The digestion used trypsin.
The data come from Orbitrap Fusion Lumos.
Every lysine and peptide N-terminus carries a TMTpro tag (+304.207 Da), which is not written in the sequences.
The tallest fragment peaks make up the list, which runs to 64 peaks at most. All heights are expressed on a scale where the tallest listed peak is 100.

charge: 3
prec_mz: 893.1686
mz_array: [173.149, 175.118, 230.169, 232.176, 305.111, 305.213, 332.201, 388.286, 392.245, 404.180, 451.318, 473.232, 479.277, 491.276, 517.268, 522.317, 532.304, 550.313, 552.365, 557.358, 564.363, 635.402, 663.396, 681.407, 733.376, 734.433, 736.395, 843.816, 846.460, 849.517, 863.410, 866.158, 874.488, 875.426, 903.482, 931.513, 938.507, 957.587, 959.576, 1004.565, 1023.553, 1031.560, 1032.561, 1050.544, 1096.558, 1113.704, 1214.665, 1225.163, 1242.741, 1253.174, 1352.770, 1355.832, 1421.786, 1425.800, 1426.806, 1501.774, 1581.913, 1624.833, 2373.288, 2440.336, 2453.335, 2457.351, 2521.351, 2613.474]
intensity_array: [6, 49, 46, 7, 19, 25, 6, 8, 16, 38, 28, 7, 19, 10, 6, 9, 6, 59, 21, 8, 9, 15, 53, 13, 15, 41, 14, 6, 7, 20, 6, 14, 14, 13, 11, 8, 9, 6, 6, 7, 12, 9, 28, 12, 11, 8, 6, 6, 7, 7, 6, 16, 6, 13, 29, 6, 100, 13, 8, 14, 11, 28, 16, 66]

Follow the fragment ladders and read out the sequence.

From precursor m/z 893.1686 and charge 3+, the neutral mass comes to 2676.484 Da.

y ions: C-terminus first, starting mass water plus a proton (19.018):
y1 451.318: +432.300 = K(+304.21)
y2 552.365: +101.047 = T
y3 681.407: +129.042 = E
y4 1113.704: +432.297 = K(+304.21)
y5 1242.741: +129.037 = E
y6 1355.832: +113.091 = L/I
From the final y ion to the full peptide (MH+): 1321.66 = unidentified residues

b ladder as read from the N-terminus, with a proton (1.007) as the base:
b1 392.245: +391.238 = S with the terminal +304.21
b2 479.277: +87.032 = S
b3 550.313: +71.036 = A
b4 663.396: +113.083 = L/I
b ion 1096.558: +433.162 = unidentified residues

b 1096.558 plus y 1355.832 differs from the neutral mass plus two protons by 226.11 = a gap that could be E + P

These steps get as far as SSAL[433.162 Da][226.11 Da]LEKETK, leaving the gaps open. L = Leu or Ile.

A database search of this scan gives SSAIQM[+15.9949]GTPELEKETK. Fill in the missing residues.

433.162: QM[+15.9949]GT, 433.163 by calculation
226.11: PE, 226.095 by calculation
Whole peptide: calculated 2676.483 Da, measured 2676.484.

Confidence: 0.99
Assignments:
  451.318 y1
  552.365 y2
  681.407 y3
  1113.704 y4
  557.358 y4 2+
  1242.741 y5
  1355.832 y6
  392.245 b1
  479.277 b2
  550.313 b3
  663.396 b4
  1096.558 b8
  332.201 y3-H2O 2+
  734.433 y7-NH3 2+
  532.304 b3-H2O
  874.488 b6-CH4SO
  931.513 b7-CH4SO
  1032.561 b8-CH4SO
  522.317 a3
  635.402 a4
  305.213 intact tag